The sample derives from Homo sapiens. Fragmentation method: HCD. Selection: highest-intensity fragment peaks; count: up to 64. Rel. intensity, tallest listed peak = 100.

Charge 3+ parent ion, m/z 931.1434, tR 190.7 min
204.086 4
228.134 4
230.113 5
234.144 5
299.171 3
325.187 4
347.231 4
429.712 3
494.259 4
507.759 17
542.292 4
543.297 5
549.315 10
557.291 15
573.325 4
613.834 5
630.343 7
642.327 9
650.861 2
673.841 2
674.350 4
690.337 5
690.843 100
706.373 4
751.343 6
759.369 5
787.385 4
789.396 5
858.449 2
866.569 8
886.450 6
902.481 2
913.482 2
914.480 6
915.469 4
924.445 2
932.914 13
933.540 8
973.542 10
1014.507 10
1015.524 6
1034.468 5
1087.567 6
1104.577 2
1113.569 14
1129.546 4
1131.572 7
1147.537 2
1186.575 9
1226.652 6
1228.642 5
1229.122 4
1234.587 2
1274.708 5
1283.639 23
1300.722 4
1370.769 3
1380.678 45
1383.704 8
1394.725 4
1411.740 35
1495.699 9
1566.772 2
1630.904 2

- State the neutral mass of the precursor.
  Multiplying (m/z − 1.00728) by 3 gives a neutral mass of 2790.408 Da.

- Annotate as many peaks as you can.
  {"y2 +SK": 234.14, "y3 +L": 347.23, "y5 +PE": 573.33, "y6 +G": 630.34, "y10": 1129.55, "y11 +G": 1186.58, "y12 +P": 1283.64, "y13 +P": 1380.68, "y13++": 690.84, "b4": 325.19, "b9": 787.39, "b10 +V": 886.45, "b11 +Q": 1014.51, "b11++": 507.76, "b12 +V": 1113.57, "b12++": 557.29, "b13 +L": 1226.65, "b13++": 613.83, "b15 +GQ": 1411.74, "b15++": 706.37, "b15-NH3": 1394.73, "int(VQ)": 228.13, "int(LGQ)": 299.17}

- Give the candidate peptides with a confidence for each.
  * VGPAPGHGNVQVLGQPPGPC[Carbamidomethyl]LEGPELSK | 99%

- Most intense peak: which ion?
  The identity of the m/z 690.843 peak is y13++: the last 13 residues (PPGPCLEGPELSK), charge 2+.

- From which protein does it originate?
  Midasin (MDN1, Q9NU22), residues 4314 to 4341.

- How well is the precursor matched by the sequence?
  Since the calculated m/z is 931.1447, the error works out to -1.4 ppm.

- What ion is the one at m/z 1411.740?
  m/z: 1411.740 | Ion: b15 | Description: the first 15 residues (VGPAPGHGNVQVLGQ), charge 1+